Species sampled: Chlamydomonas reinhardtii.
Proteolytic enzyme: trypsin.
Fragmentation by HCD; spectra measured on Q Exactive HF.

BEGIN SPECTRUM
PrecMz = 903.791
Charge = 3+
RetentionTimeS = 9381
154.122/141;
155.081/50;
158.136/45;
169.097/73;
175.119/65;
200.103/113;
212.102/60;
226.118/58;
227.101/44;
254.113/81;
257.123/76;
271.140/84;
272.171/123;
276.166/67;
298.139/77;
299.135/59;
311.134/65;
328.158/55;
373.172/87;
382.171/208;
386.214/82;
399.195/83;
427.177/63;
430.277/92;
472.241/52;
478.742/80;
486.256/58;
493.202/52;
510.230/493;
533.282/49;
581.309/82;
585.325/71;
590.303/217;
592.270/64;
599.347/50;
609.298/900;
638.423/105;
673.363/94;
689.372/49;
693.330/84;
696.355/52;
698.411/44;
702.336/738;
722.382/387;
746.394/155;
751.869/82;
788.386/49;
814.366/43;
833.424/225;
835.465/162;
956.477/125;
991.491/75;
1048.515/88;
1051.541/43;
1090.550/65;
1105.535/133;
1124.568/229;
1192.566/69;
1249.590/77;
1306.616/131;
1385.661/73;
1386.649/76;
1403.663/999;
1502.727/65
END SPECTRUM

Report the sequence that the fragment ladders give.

Precursor neutral mass is 2708.351 Da (m/z 903.791, charge state 3+).

Beginning at water plus a proton (19.018), read the y ions from the C-terminus:
y1 175.119: +156.101 = R
y2 272.171: +97.052 = P
y3 386.214: +114.043 = N
y4 533.282: +147.068 = F
y5 590.303: +57.021 = G
y6 689.372: +99.069 = V
y7 746.394: +57.022 = G
y8 833.424: +87.030 = S
y10 991.491: +158.067 = possibly A + S, or G + T
y11 1048.515: +57.024 = G
y12 1105.535: +57.020 = G
y13 1192.566: +87.031 = S
y14 1249.590: +57.024 = G
y15 1306.616: +57.026 = G
y16 1403.663: +97.047 = P
y17 1502.727: +99.064 = V
From the last y ion to the whole peptide (MH+): 1206.63 = unidentified residues

Starting from a proton (1.007), the b series reads from the N-terminus:
b 254.113: +253.106 = unidentified residues
b 382.171: +128.058 = Q
b 510.230: +128.059 = Q
b 609.298: +99.068 = V
b 722.382: +113.084 = L/I
b 835.465: +113.083 = L/I
b 1051.541: +216.076 = possibly C + L/I, or D + T, or E + S

Across the two ladders, b 1051.541 to the complement of y 1502.727: 156.10 = possibly R, or G + V

So far the sequence reads [253.106 Da]QQVLL[216.076 Da][156.10 Da]VPGGSGG[158.067 Da]SGVGFNPR, with masses in place of the unread parts. Each L may be isoleucine.

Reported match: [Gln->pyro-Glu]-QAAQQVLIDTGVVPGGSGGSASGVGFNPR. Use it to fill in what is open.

253.106 = [Gln->pyro-Glu]-QAA (calculated 253.106)
216.076 = DT (calculated 216.075)
156.10 = GV (calculated 156.090)
158.067 = SA (calculated 158.069)
Calculated mass 2708.352 Da; observed 2708.351 Da.

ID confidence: high, 99%
Identified fragments:
| m/z | ion |
|---|---|
| 155.081 | a2 |
| 175.119 | y1 |
| 200.103 | internal-AQ |
| 212.102 | internal-NP |
| 226.118 | a3 |
| 254.113 | b3 |
| 257.123 | internal-QQ |
| 271.140 | internal-AAQ |
| 272.171 | y2 |
| 299.135 | internal-PGGS |
| 328.158 | internal-AQQ |
| 373.172 | internal-DTGV |
| 382.171 | b4 |
| 386.214 | y3 |
| 399.195 | internal-AAQQ |
| 493.202 | b5-17 |
| 510.230 | b5 |
| 533.282 | y4 |
| 590.303 | y5 |
| 592.270 | b6-17 |
| 609.298 | b6 |
| 689.372 | y6 |
| 693.330 | y16-18^2 |
| 702.336 | y16^2 |
| 722.382 | b7 |
| 746.394 | y7 |
| 751.869 | y17^2 |
| 833.424 | y8 |
| 835.465 | b8 |
| 991.491 | y10 |
| 1048.515 | y11 |
| 1051.541 | b10 |
| 1090.550 | b11-18 |
| 1105.535 | y12 |
| 1192.566 | y13 |
| 1249.590 | y14 |
| 1306.616 | y15 |
| 1385.661 | y16-18 |
| 1386.649 | y16-17 |
| 1403.663 | y16 |
| 1502.727 | y17 |